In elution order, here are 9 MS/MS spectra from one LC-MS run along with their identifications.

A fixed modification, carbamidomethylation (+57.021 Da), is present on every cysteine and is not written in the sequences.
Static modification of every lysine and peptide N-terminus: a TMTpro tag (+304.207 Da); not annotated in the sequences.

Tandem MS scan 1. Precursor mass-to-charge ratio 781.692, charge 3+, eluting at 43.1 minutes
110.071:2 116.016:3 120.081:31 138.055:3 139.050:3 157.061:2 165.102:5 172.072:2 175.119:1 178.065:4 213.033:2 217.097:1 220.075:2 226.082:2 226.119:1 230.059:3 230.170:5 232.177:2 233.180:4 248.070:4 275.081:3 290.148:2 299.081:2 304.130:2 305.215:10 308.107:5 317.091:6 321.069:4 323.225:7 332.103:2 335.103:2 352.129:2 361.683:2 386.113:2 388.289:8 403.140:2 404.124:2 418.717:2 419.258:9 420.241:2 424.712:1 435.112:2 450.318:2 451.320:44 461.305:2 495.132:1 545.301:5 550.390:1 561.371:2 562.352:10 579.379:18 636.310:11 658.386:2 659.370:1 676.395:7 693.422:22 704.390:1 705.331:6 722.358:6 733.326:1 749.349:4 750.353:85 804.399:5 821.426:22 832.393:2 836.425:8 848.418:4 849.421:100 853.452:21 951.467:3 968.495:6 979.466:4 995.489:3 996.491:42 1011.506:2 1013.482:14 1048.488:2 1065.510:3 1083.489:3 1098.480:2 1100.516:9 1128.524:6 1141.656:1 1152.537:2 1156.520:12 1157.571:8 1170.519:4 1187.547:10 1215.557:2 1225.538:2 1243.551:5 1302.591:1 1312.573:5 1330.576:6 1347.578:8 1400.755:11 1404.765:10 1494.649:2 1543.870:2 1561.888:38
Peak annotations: y1 +K (451.320) | y2 +Q (579.379) | y3 +N (693.422) | y4 +C (853.452) | y5 +C (1013.482) | y6 +S (1100.516) | y7 +S (1187.547) | y8 +C (1347.578) | y9 +F (1494.649) | b1 +N (419.258) | b3 +CG (636.310) | b4 +N (750.353) | b5 +V (849.421) | b6 +F (996.491) | b7 +C (1156.520) | b8 +S (1243.551) | b9 +S (1330.576) | y2-H2O (561.371) | y2-NH3 (562.352) | y3-NH3 (676.395) | y4-NH3 (836.425) | y4-NH3^2 (418.717) | y6-NH3 (1083.489) | y7-NH3 (1170.519) | b4-NH3 (733.326) | b5-NH3 (832.393) | b6-NH3 (979.466) | b8-H2O (1225.538) | b9-H2O (1312.573) | a4 (722.358) | a5 (821.426) | a6 (968.495) | a7 (1128.524) | a8 (1215.557) | a9 (1302.591) | internal GN (172.072) | internal CS-CO (220.075) | internal CS-H2O (230.059) | internal CS (248.070) | internal CN (275.081) | internal FC (308.107) | internal CSS-H2O (317.091) | internal CC (321.069) | internal CGN (332.103) | internal CSS (335.103) | internal CNQ (403.140) | internal CCN (435.112) | internal CSSC (495.132) | immonium F (120.081) | tag ion (305.215)
Ranked matches:
- NCGNVFCSSCCNQK | secure
PTMs: only the fixed ones
Molecular formula: C81[13C]14H153N25[15N]4O31S4
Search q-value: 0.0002
Protein's organism: Rattus norvegicus

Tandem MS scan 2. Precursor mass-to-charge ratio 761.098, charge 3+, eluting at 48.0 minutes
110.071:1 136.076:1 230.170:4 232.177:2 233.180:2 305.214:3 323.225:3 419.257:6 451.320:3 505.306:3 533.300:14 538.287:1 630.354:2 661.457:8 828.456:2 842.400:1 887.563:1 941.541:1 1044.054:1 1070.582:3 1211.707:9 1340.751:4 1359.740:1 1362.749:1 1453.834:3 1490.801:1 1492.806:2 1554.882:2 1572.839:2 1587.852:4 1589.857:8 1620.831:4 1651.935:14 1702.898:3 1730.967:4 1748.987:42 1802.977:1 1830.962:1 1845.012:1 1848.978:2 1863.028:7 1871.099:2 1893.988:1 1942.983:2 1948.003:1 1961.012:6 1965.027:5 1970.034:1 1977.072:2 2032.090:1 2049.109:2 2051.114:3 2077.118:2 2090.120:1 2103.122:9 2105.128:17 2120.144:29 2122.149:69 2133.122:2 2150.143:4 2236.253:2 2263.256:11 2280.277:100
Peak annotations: y1 +K (451.320) | y3 +PL (661.457) | y8 (1211.707) | y9 +E (1340.751) | y10 +L (1453.834) | y11 +T (1554.882) | y12 +P (1651.935) | y13 +P (1748.987) | y14 +N (1863.028) | b1 +N (419.257) | b2 +N (533.300) | b3 +P (630.354) | b5 +PT (828.456) | b6 +L (941.541) | b7 +E (1070.582) | b12 (1620.831) | b14 +PL (1830.962) | y5-NH3 (887.563) | y13-H2O (1730.967) | y14-H2O (1845.012) | a2 (505.306) | a14 (1802.977) | internal PPTLE (538.287) | immonium Y (136.076) | tag ion (305.214)
Ranked matches:
- NNPPTLEGSYSRPLK | secure
PTMs: only the fixed ones
Molecular formula: C89[13C]14H167N23[15N]4O30
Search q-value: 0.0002
Protein's organism: Rattus norvegicus

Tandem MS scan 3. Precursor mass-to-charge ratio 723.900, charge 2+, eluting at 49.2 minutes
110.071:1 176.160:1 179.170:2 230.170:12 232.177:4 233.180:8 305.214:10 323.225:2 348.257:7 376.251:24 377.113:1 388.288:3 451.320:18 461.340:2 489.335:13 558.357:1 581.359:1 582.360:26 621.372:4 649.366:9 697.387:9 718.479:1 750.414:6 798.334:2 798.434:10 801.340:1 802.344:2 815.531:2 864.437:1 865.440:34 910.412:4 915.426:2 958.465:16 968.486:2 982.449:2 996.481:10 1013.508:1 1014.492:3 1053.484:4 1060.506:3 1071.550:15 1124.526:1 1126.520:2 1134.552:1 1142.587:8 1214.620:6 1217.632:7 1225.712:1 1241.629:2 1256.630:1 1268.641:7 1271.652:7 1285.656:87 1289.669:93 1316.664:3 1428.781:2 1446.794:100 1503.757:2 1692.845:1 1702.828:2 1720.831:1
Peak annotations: y1 +K (451.320) | y2 +M (582.360) | y3 +D (697.387) | y4 +T (798.434) | y5 +C (958.465) | y6 +L (1071.550) | b1 +A (376.251) | b2 +L (489.335) | b3 +C (649.366) | b4 +T (750.414) | b5 +D (865.440) | b6 +M (996.481) | a1 (348.257) | a2 (461.340) | a3 (621.372) | a6 (968.486) | parent (1446.794) | internal CTD (377.113) | tag ion (305.214)
Ranked matches:
- ALCTDMK | secure
PTMs: only the fixed ones
Molecular formula: C49[13C]14H109N11[15N]4O18S2
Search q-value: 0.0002
Protein's organism: Rattus norvegicus

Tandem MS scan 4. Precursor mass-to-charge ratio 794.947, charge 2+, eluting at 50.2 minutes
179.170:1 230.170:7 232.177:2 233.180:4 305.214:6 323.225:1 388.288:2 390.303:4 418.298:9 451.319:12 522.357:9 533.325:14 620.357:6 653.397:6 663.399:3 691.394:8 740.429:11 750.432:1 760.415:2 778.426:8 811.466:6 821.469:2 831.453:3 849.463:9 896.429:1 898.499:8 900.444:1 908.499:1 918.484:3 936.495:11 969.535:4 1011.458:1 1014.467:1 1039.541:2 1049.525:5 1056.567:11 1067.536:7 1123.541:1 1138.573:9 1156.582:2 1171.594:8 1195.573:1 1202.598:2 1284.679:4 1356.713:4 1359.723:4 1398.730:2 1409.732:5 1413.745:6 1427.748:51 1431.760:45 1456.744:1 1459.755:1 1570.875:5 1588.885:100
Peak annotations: y1 +K (451.319) | y2 +A (522.357) | y3 +M (653.397) | y4 +S (740.429) | y5 +A (811.466) | y6 +S (898.499) | y7 +A (969.535) | y8 +S (1056.567) | y9 +D (1171.594) | b1 +L (418.298) | b2 +D (533.325) | b3 +S (620.357) | b4 +A (691.394) | b5 +S (778.426) | b6 +A (849.463) | b7 +S (936.495) | b8 +M (1067.536) | b9 +A (1138.573) | y8-NH3 (1039.541) | b5-H2O (760.415) | b6-H2O (831.453) | b7-H2O (918.484) | b8-H2O (1049.525) | a1 (390.303) | a4 (663.399) | a5 (750.432) | a6 (821.469) | a7 (908.499) | parent (1588.885) | tag ion (305.214)
Ranked matches:
- LDSASASMAK | secure
PTMs: only the fixed ones
Molecular formula: C55[13C]14H119N13[15N]4O22S
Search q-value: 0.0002
Protein's organism: Rattus norvegicus

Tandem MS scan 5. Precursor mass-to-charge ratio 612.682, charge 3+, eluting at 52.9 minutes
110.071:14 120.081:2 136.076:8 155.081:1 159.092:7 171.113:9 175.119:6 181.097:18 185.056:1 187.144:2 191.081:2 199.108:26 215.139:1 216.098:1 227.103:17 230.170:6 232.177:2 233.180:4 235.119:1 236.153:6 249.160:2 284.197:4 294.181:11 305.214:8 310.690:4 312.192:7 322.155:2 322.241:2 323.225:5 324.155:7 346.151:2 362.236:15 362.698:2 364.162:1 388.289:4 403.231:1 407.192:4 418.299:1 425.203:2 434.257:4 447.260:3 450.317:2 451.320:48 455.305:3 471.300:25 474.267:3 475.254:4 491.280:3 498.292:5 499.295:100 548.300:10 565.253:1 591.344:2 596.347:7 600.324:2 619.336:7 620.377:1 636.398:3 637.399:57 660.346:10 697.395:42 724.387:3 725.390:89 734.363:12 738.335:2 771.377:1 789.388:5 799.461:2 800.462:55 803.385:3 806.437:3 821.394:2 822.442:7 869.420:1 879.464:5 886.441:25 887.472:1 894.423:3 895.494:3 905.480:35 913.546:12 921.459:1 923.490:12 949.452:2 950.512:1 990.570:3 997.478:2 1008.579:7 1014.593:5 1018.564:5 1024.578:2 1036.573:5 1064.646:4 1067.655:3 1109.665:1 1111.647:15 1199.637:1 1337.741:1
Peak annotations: y1 +K (451.320) | y2 +W (637.399) | y3 +Y (800.462) | y4 +I (913.546) | y5 +T (1014.593) | y6 +P (1111.647) | y8 +PE (1337.741) | b1 +G (362.236) | b2 +H (499.295) | b3 +P (596.347) | b4 +E (725.390) | b5 +P (822.442) | b6 +T (923.490) | b7 +I (1036.573) | b8 +Y (1199.637) | b8^2 (600.324) | y2-NH3 (620.377) | y2-NH3^2 (310.690) | b6-H2O (905.480) | b7-H2O (1018.564) | a2 (471.300) | a4 (697.395) | a6 (895.494) | a7 (1008.579) | internal PT-CO (171.113) | internal PT-H2O (181.097) | internal TI-CO (187.144) | internal PT (199.108) | internal TI (215.139) | internal PE (227.103) | internal HP (235.119) | internal PTI-H2O (294.181) | internal PTI (312.192) | internal PEP (324.155) | internal HPE-H2O (346.151) | internal HPE (364.162) | internal PEPT (425.203) | internal PTIY (475.254) | immonium H (110.071) | immonium Y (136.076) | immonium W (159.092) | tag ion (305.214)
Ranked matches:
- GHPEPTIYWK | secure
PTMs: only the fixed ones
Molecular formula: C75[13C]14H132N16[15N]4O21
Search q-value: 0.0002
Protein's organism: Rattus norvegicus

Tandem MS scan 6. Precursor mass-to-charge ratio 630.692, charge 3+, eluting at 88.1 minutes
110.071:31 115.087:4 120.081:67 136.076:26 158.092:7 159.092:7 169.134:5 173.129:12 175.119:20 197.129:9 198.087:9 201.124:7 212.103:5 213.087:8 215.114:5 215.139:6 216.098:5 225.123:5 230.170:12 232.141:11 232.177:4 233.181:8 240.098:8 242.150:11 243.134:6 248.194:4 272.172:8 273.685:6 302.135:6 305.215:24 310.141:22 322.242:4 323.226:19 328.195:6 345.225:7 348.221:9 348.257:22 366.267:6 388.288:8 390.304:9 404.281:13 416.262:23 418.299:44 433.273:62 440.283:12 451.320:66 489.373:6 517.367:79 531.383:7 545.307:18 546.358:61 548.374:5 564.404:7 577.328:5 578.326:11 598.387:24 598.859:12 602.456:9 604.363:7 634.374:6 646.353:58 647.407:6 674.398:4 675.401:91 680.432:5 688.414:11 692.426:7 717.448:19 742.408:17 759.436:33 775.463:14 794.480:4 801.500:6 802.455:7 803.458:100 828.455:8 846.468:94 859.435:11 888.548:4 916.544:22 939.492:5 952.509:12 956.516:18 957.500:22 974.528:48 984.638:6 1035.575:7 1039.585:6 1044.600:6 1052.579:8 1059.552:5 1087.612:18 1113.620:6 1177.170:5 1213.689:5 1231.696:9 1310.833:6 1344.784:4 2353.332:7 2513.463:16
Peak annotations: y1 +R (175.119) | y2 +G (232.141) | y3 +L (345.225) | y4 +A (416.262) | y5 +E (545.307) | y6 +T (646.353) | y7 +L (759.436) | y8 +S (846.468) | y9 +Q (974.528) | y10 +L (1087.612) | b1 +Q (433.273) | b2 +L (546.358) | b3 +E (675.401) | b4 +Q (803.458) | b5 +L (916.544) | b6 +Q (1044.600) | y1-NH3 (158.092) | y2-NH3 (215.114) | y3-NH3 (328.195) | y7-NH3 (742.408) | y8-H2O (828.455) | y9-H2O (956.516) | y9-NH3 (957.500) | b7-H2O (1113.620) | a3 (647.407) | a4 (775.463) | a5 (888.548) | internal SL-CO (173.129) | internal LT-H2O (197.129) | internal QS-H2O (198.087) | internal SL (201.124) | internal LT (215.139) | internal QS (216.098) | internal LE-H2O (225.123) | internal QL (242.150) | internal LE (243.134) | internal TEA (302.135) | tag ion (305.215)
Ranked matches:
- QLEQLQSLTEALGR | secure
PTMs: only the fixed ones
Molecular formula: C75[13C]7H141N21[15N]2O27
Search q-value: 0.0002

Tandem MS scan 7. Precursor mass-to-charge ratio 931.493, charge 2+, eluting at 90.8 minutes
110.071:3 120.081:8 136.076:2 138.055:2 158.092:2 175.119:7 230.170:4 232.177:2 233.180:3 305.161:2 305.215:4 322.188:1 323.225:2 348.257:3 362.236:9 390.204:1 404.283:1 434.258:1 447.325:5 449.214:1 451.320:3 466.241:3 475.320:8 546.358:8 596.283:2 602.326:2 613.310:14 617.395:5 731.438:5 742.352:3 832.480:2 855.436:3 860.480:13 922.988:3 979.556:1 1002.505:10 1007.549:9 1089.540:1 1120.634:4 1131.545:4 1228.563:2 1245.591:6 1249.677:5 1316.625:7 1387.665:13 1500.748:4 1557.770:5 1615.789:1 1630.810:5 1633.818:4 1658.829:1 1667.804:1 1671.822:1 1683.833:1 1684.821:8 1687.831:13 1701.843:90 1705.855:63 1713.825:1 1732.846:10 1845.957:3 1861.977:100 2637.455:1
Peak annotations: y1 +R (175.119) | y2 +F (322.188) | y4 +GS (466.241) | y5 +F (613.310) | y6 +E (742.352) | y7 +L (855.436) | y8 +F (1002.505) | y9 +E (1131.545) | y10 +N (1245.591) | y11 +A (1316.625) | y12 +A (1387.665) | y13 +I (1500.748) | b1 +G (362.236) | b2 +I (475.320) | b3 +A (546.358) | b4 +A (617.395) | b5 +N (731.438) | b6 +E (860.480) | b7 +F (1007.549) | b8 +L (1120.634) | b9 +E (1249.677) | y1-NH3 (158.092) | y2-NH3 (305.161) | y4-NH3 (449.214) | y5-NH3 (596.283) | y10-NH3 (1228.563) | a2 (447.325) | a6 (832.480) | a7 (979.556) | parent-NH3^2 (922.988) | parent (1861.977) | internal EFL (390.204) | immonium F (120.081) | tag ion (305.215)
Ranked matches:
- GIAANEFLEFGSFR | secure
PTMs: only the fixed ones
Molecular formula: C80[13C]7H129N19[15N]2O24
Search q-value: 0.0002

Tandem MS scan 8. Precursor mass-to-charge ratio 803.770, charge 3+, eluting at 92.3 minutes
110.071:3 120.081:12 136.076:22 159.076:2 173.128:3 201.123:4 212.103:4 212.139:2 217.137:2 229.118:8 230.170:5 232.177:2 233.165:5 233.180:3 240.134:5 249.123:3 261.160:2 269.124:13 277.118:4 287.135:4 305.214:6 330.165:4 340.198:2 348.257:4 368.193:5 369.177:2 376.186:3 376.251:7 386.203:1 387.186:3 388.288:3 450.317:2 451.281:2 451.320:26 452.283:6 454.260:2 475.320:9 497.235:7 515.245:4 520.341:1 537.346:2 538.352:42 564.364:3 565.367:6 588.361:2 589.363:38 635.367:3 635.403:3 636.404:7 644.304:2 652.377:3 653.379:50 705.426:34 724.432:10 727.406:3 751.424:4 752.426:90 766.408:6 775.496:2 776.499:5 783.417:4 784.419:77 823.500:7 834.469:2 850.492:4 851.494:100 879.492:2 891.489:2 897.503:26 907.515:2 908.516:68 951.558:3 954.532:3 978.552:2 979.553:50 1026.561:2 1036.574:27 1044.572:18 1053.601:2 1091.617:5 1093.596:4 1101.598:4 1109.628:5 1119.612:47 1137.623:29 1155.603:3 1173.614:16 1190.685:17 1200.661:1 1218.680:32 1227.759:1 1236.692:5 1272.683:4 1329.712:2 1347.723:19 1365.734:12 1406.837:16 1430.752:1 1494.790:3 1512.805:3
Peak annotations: y1 +K (451.320) | y2 +S (538.352) | y3 +D (653.379) | y4 +M (784.419) | y5 +I (897.503) | y6 +F (1044.572) | y7 +E (1173.614) | y8 +V (1272.683) | y10 +GT (1430.752) | b1 +A (376.251) | b2 +V (475.320) | b3 +N (589.363) | b4 +Y (752.426) | b5 +V (851.494) | b6 +G (908.516) | b7 +A (979.553) | b8 +G (1036.574) | b9 +T (1137.623) | b10 +V (1236.692) | b11 +E (1365.734) | b12 +F (1512.805) | y2-H2O (520.341) | y3-H2O (635.367) | y4-H2O (766.408) | y5-H2O (879.492) | y6-H2O (1026.561) | y7-H2O (1155.603) | b5-NH3 (834.469) | b6-NH3 (891.489) | b9-H2O (1119.612) | b10-H2O (1218.680) | b11-H2O (1347.723) | b12-H2O (1494.790) | a1 (348.257) | a4 (724.432) | a5 (823.500) | a7 (951.558) | a9 (1109.628) | internal GT (159.076) | internal TV-CO (173.128) | internal TV (201.123) | internal VE (229.118) | internal FI-CO (233.165) | internal EF-CO (249.123) | internal FI (261.160) | internal EF (277.118) | internal GAGT (287.135) | internal TVE (330.165) | internal VEF (376.186) | internal GTVE (387.186) | immonium F (120.081) | immonium Y (136.076) | tag ion (305.214)
Ranked matches:
- AVNYVGAGTVEFIMDSK | secure
PTMs: only the fixed ones
Molecular formula: C96[13C]14H175N21[15N]4O32S
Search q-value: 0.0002
Protein's organism: Rattus norvegicus

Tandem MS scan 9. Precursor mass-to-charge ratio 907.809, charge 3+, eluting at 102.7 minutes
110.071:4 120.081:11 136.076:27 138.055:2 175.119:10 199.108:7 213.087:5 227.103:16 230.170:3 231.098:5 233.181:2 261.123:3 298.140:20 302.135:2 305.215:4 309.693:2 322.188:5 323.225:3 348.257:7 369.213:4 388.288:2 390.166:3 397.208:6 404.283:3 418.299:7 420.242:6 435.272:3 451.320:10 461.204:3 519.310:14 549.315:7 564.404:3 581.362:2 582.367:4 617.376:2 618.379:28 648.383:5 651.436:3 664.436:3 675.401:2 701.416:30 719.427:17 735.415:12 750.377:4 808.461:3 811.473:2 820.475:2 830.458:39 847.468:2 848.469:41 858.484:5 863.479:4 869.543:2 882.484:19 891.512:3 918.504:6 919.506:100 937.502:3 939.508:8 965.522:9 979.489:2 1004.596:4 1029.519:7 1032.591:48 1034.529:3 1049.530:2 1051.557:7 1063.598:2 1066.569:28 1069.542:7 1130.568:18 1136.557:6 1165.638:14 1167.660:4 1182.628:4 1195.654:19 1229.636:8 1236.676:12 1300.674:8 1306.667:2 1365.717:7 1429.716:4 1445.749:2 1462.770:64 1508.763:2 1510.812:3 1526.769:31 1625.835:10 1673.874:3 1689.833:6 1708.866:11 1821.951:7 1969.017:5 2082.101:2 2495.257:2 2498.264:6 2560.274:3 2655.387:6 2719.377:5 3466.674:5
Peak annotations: y1 +R (175.119) | y2 +F (322.188) | y3 +L (435.272) | y4 +N (549.315) | y5 +V (648.383) | y6 +S (735.415) | y7 +F (882.484) | y8 +M(ox) (1029.519) | y9 +T (1130.568) | y10 +V (1229.636) | y11 +A (1300.674) | y12 +E (1429.716) | y13 +P (1526.769) | y14 +Y (1689.833) | b1 +D (420.242) | b2 +V (519.310) | b3 +V (618.379) | b4 +T (719.427) | b5 +E (848.469) | b6 +A (919.506) | b7 +I (1032.591) | b8 +Y (1195.654) | y8-CH4SO (965.522) | y9-CH4SO (1066.569) | y10-CH4SO (1165.638) | y11-CH4SO (1236.676) | y12-CH4SO (1365.717) | y13-CH4SO (1462.770) | y13-H2O (1508.763) | y14-CH4SO (1625.835) | b4-H2O (701.416) | b5-H2O (830.458) | a5 (820.475) | a6 (891.512) | a7 (1004.596) | a8 (1167.660) | internal PE-CO (199.108) | internal TE-H2O (213.087) | internal PE (227.103) | internal TE (231.098) | internal YP (261.123) | internal PEA (298.140) | internal TEA (302.135) | internal YPE (390.166) | internal PEAV (397.208) | internal YPEA (461.204) | immonium F (120.081) | immonium Y (136.076) | tag ion (305.215)
Ranked matches:
- DVVTEAIYPEAVTM(ox)FSVNLFR | secure
PTMs: oxidation on M14
Molecular formula: C118[13C]7H194N26[15N]2O37S
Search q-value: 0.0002

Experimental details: The sample was taken from Rattus norvegicus. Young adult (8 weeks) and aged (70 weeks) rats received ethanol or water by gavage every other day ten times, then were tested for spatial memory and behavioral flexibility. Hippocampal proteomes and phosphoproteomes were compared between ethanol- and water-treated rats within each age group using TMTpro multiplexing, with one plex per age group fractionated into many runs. The sample: material: hippocampus; time: aged (70 weeks old at start); tmt mix: ethanol gavage and water gavage rats; fraction: 6. Proteins were subjected to digestion with trypsin. What were the spectra measured on? Q Exactive HF.